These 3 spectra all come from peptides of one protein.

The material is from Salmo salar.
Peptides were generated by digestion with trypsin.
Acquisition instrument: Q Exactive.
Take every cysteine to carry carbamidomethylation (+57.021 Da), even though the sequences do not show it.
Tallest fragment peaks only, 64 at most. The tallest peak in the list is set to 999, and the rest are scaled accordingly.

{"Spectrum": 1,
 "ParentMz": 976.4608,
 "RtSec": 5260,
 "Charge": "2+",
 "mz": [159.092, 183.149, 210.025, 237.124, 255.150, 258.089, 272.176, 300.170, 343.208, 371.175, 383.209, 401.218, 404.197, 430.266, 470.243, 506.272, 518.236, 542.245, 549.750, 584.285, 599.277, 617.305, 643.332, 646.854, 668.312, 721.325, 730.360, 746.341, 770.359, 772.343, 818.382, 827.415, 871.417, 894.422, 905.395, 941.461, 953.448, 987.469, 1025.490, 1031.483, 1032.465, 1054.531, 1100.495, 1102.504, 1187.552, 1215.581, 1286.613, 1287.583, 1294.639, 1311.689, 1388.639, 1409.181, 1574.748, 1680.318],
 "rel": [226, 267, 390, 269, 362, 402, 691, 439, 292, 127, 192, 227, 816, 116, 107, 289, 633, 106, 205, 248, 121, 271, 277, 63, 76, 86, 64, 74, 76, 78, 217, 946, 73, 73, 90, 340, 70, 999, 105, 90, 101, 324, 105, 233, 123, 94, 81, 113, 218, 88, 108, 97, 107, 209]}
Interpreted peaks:
- 159.092: Imm-W
- 272.176: a2
- 300.170: b2
- 371.175: int. PCL
- 383.209: b3-H2O
- 401.218: b3
- 404.197: y3
- 470.243: int. PCLV
- 518.236: y4
- 584.285: int. PCLVN
- 617.305: y5
- 987.469: y8
- 1102.504: y9
- 1287.583: y11
- 1388.639: y12
ID: WLTYTGQDPCLVNPCK
Estimated probability: 99%

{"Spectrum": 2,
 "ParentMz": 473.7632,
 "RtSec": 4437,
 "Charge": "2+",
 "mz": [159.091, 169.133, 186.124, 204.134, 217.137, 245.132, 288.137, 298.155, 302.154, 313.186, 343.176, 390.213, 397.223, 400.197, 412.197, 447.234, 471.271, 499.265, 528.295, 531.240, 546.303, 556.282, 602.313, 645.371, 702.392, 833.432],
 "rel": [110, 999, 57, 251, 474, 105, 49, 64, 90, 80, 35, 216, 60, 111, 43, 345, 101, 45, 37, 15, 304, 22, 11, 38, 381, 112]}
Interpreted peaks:
- 159.091: Imm-W
- 186.124: y2-H2O
- 204.134: y2
- 217.137: a2
- 245.132: b2
- 288.137: int. MGV
- 302.154: b3
- 313.186: int. GVVG
- 343.176: int. VGW
- 390.213: y3
- 400.197: int. VGWG
- 447.234: y4
- 546.303: y5
- 645.371: y6
- 702.392: y7
- 833.432: y8
ID: LMGVVGWGK
Estimated probability: 99%

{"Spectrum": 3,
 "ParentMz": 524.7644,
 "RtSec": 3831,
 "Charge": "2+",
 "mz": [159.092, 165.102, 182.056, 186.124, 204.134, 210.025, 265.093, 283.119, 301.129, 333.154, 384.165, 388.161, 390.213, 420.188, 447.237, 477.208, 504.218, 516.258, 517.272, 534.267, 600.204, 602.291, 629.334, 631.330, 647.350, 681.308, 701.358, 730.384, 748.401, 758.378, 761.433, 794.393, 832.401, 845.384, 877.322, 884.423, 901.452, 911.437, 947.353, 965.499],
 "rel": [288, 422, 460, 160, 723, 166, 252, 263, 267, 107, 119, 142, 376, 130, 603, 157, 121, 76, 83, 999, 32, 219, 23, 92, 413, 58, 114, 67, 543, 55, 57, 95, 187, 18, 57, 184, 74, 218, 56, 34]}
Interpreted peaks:
- 159.092: Imm-W
- 186.124: y2-H2O
- 204.134: y2
- 283.119: b2-H2O
- 301.129: b2
- 384.165: b3-H2O
- 388.161: int. SGWG
- 390.213: y3
- 447.237: y4
- 534.267: y5
- 602.291: b5
- 629.334: y6-H2O
- 647.350: y6
- 730.384: y7-H2O
- 748.401: y7
- 884.423: y8-NH3
- 901.452: y8
ID: FH(ox)TLSGWGK
Estimated probability: 90%

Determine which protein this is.
Coagulation factor VIIi (f7i, A0ABM3D8P3).

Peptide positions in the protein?
WLTYTGQDPCLVNPCK (78-93), FHTLSGWGK (312-320), LMGVVGWGK (397-405).

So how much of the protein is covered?
They cover 34 of 480 residues (7%).